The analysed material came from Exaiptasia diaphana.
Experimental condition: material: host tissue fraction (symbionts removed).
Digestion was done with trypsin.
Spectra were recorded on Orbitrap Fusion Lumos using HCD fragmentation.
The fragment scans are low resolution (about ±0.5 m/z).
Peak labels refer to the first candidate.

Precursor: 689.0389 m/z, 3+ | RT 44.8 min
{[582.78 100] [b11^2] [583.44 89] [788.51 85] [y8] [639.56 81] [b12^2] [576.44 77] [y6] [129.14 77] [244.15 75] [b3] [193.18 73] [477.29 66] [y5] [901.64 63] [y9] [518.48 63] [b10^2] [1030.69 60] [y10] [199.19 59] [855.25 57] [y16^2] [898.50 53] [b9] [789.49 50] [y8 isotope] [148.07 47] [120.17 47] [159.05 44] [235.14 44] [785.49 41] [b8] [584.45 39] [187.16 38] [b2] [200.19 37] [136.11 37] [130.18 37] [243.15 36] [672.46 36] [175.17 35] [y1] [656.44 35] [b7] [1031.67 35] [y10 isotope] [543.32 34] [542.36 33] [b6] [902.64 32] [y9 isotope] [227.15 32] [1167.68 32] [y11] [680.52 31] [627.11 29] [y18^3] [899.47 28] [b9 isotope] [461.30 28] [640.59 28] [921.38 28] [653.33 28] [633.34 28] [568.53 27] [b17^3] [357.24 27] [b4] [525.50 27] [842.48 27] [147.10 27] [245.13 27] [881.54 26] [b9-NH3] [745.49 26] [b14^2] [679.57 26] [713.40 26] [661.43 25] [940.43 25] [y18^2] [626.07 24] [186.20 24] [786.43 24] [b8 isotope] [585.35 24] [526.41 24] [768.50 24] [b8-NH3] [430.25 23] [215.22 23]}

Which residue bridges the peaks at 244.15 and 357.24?
The peaks are 113.09 apart, matching leucine or isoleucine (L/I) with residue mass 113.08.

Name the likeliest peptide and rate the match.
- DAGLGKNEIHEIVLVGGSTR | firm, 99%

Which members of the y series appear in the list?
y1, y5, y6, y8, y9, y10, y11, y16 and y18.

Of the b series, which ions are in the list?
b2, b3, b4, b6, b7, b8, b9, b10, b11, b12, b14 and b17.

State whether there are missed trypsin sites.
It contains 1, located after K6.

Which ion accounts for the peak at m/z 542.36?
Peak at m/z 542.36, assigned b6: the first 6 residues (DAGLGK), charge 1+.